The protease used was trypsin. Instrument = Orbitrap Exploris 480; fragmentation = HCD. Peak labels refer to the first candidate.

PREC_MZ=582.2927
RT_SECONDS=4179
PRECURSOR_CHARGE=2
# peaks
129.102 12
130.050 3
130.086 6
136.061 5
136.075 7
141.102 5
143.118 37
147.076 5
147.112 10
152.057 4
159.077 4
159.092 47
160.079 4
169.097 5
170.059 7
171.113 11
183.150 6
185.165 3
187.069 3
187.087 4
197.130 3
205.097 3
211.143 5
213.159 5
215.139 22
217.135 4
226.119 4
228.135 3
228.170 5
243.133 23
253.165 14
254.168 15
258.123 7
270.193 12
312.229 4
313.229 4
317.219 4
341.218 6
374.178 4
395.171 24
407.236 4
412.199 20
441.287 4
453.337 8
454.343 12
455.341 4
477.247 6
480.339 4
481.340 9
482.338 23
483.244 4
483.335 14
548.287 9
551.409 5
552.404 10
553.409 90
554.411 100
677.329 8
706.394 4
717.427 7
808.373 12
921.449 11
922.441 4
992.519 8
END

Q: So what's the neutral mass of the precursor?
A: The neutral mass is 1162.571 Da, from (m/z − 1.00728) × 2.

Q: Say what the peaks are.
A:
147.112,y1
317.219,y3
477.247,y4
548.287,y5
677.329,y6
808.373,y7
921.449,y8
243.133,b2
129.102,y1-H2O
130.086,y1-NH3
215.139,a2

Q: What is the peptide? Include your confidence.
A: LEIMEAC[Carbamidomethyl]GIK
Confidence in the match: confident, 99%

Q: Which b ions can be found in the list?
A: b2.

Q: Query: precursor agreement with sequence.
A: The calculated m/z equals 582.2936; accordingly, the error equals -1.5 ppm.

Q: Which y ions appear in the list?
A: y1, y3, y4, y5, y6, y7 and y8.